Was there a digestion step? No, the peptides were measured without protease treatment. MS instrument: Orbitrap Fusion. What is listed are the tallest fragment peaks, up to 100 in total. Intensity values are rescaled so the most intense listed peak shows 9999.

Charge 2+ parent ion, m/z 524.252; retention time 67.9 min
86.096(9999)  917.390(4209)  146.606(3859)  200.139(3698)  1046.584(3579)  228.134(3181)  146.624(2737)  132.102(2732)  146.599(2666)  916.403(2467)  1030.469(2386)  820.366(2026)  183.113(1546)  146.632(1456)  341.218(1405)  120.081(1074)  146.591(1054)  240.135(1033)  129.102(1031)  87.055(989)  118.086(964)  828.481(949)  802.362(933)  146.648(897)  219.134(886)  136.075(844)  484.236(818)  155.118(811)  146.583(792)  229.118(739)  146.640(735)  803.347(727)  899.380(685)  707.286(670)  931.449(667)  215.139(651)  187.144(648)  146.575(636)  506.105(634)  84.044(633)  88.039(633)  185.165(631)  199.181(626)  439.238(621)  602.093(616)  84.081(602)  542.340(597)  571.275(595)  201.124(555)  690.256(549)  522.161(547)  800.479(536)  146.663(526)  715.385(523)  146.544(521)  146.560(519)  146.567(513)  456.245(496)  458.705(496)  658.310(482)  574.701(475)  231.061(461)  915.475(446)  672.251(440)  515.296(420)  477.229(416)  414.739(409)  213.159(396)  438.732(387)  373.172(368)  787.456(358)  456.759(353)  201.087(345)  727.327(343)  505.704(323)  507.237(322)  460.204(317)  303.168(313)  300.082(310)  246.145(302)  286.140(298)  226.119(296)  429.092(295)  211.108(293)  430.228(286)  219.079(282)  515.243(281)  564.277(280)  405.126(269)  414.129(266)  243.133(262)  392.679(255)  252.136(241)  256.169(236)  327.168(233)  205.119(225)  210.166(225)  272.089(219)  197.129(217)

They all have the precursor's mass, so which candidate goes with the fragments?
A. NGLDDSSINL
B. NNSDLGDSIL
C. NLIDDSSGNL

Choice C, NLIDDSSGNL. Matches (b and y ions) = 4 for A, 2 for B and 13 for C.

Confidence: 0.99
Peak identities: 86.096 -> imm(L/I); 87.055 -> a1; 88.039 -> imm(D); 132.102 -> y1; 200.139 -> a2; 211.108 -> b2-NH3; 228.134 -> b2; 229.118 -> y2-NH3; 246.145 -> y2; 286.140 -> y3-NH3; 303.168 -> y3; 341.218 -> b3; 373.172 -> y4-NH3; 405.126 -> int. DDSS; 456.245 -> b4; 460.204 -> y5-NH3; 477.229 -> y5; 515.243 -> parent-H2O²⁺; 571.275 -> b5; 658.310 -> b6; 690.256 -> y7-NH3; 707.286 -> y7; 727.327 -> b7-H2O; 802.362 -> b8; 803.347 -> y8-NH3; 820.366 -> y8; 899.380 -> b9-NH3; 916.403 -> b9